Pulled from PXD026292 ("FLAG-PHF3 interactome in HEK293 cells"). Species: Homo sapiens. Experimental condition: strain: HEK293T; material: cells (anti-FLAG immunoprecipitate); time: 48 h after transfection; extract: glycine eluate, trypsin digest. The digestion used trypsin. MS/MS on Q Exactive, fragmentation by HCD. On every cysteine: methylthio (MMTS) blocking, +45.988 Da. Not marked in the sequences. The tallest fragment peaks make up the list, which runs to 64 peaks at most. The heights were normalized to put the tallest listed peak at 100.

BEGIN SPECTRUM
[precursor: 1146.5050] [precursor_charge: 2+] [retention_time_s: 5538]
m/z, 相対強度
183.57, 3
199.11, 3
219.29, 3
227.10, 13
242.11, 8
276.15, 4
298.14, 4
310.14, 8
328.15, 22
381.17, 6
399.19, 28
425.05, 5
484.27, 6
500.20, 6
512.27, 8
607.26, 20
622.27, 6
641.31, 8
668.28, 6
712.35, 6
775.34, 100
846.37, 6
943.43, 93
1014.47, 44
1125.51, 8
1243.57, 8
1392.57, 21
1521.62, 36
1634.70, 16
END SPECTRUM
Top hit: STAPETAIECTQAPAPASEDEK
Reliability: 90%
Next best: none found
Mods: only the fixed ones
Formula: C93H150N24O39S2
Precursor error: +0.9 ppm
Intensity explained: 92%
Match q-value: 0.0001
From protein: Chromodomain-helicase-DNA-binding protein 4 (CHD4, Q14839)
Residues: 1585-1606
Organism: Homo sapiens
Observed mass: 2290.995 Da
Fragment assignments: 199.11 is internal-PE-CO | 227.10 is internal-PE | 242.11 is b3-H2O | 276.15 is y2 | 298.14 is internal-APE | 310.14 is internal-PET-H2O | 328.15 is internal-PET | 399.19 is internal-TAPE | 500.20 is internal-PASED | 512.27 is internal-PETAI | 607.26 is y5 | 641.31 is internal-PETAIE | 775.34 is y7 | 846.37 is y8 | 943.43 is y9 | 1014.47 is y10 | 1125.51 is y11-NH3 | 1243.57 is y12 | 1392.57 is y13 | 1521.62 is y14 | 1634.70 is y15